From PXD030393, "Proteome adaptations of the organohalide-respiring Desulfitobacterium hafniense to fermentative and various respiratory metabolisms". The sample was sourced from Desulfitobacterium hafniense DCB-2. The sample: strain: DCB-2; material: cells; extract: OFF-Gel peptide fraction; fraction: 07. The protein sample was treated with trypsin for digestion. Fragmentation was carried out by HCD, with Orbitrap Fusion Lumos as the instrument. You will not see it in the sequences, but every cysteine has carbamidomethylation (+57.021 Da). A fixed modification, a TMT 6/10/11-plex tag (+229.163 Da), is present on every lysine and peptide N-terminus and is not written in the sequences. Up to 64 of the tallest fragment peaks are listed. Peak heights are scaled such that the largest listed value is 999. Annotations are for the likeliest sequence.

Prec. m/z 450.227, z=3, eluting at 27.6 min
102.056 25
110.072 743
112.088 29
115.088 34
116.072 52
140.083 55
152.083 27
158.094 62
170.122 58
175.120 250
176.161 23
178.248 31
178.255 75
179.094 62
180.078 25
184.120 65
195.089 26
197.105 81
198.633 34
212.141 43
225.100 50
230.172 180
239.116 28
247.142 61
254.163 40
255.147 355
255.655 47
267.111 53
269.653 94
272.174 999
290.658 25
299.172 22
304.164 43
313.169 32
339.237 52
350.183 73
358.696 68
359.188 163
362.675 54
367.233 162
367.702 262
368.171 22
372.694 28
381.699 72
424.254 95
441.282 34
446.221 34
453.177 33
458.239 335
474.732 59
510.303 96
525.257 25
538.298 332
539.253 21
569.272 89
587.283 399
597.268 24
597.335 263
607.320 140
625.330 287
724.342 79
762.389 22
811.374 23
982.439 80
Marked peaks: 102.056 = imm. E, 110.072 = imm. H, 112.088 = imm. R-NH3, 158.094 = y1-NH3, 175.120 = y1, 184.120 = b1(2+), 197.105 = int SH-CO, 225.100 = int SH, 230.172 = intact tag, 239.116 = int HQ(deam)-CO, 254.163 = y2-H2O, 255.147 = y2-NH3, 267.111 = int HQ(deam), 269.653 = b3(2+), 272.174 = y2, 304.164 = b4-H2O(2+), 313.169 = b4(2+), 339.237 = a1, 362.675 = y6(2+), 367.233 = b1, 372.694 = b5-H2O(2+), 381.699 = b5(2+), 424.254 = b2, 446.221 = b6(2+), 453.177 = int HQ(deam)GE, 458.239 = y4, 474.732 = b7(2+), 510.303 = a3, 538.298 = b3, 539.253 = b8(2+), 569.272 = y5-H2O, 587.283 = y5, 597.335 = a4, 607.320 = b4-H2O, 625.330 = b4, 724.342 = y6, 762.389 = b5, 811.374 = y7, 982.439 = y9
Peptide candidates: {"HGNSHQ(deam)GEPR": "99%"}
Formula: C52[13C]4H86N19[15N]O19 | Theoretical neutral mass: 1347.6483 Da | Bonds covered: 9 of 9 | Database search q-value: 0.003 | Protein: Keratin, type I cytoskeletal 10 (KRT10, P13645) | Organism: Homo sapiens | Measured neutral mass: 1347.659 Da